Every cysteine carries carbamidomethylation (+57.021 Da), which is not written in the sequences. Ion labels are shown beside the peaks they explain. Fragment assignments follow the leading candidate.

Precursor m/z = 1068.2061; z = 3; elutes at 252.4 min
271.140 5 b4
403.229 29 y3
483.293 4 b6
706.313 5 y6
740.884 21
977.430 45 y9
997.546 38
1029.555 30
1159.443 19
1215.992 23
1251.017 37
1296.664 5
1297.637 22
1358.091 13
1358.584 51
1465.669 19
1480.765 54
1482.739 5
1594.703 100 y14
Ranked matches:
1. GGGVVLEPIMKVEVVTPEDYLGDVMGDLN[Deamidated]R	0.55

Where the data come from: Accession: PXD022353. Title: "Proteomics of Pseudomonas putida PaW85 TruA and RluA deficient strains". Origin (species): Pseudomonas putida KT2440. Experimental condition: strain: PaW85 (KT2440 isogenic); material: whole cells; genotype: wild type; medium: M9 glucose + casamino acids; time: mid-log phase. Proteolysis was carried out with trypsin. Note that the instrument was LTQ Orbitrap XL.